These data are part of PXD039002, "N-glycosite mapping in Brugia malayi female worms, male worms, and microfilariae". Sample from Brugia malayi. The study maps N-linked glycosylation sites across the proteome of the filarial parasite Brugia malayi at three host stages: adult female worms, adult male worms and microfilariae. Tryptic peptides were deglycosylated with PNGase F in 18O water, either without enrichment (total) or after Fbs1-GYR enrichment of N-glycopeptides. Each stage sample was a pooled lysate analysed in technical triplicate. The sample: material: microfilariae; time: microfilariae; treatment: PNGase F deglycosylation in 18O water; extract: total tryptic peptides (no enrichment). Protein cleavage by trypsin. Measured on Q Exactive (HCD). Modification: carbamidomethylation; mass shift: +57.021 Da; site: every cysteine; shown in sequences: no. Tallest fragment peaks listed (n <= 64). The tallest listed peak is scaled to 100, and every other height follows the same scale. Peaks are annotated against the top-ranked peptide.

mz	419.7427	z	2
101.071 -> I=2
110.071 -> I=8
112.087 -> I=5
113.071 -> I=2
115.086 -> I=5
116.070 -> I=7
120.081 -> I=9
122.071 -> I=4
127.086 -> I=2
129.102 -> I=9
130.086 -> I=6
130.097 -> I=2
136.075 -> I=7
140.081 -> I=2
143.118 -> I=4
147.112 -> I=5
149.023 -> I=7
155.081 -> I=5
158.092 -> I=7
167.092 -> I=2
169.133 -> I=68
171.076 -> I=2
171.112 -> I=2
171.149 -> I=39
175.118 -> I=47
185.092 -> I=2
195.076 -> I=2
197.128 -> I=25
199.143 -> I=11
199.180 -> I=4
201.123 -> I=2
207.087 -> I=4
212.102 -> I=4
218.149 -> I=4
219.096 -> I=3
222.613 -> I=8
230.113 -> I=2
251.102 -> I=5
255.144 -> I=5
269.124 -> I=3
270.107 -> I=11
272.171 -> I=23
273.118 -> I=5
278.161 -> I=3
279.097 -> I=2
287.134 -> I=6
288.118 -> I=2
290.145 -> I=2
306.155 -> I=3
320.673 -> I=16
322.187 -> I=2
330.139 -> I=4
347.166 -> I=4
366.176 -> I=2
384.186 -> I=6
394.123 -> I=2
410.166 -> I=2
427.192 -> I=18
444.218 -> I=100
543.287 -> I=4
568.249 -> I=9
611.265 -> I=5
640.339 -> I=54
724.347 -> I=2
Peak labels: 175.118 is y1 +R; 290.145 is y2 +D; 347.166 is y3 +G; 444.218 is y4 +P; 222.613 is y4 2+; 543.287 is y5 +V; 640.339 is y6 +P; 320.673 is y6 2+; 199.143 is b2 +VV; 158.092 is y1-NH3; 273.118 is y2-NH3; 330.139 is y3-NH3; 427.192 is y4-NH3; 171.149 is a2; 127.086 is internal-PG-CO; 155.081 is internal-PG; 169.133 is internal-VP-CO; 197.128 is internal-VP; 270.107 is internal-PGD; 112.087 is Imm-R-NH3
Leading candidate: VVPVPGDR (prob. 0.99)
Modifications: none
Elemental formula: C37H63N11O11
Calculated mass: 837.4709 Da
Explained intensity: 69%
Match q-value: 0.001
Source protein: Fibronectin type III domain containing protein (Bm4801, A0A4E9F3V9)
Position in protein: 1858-1865
Observed mass: 837.471 Da
Residues the ladder does not order: none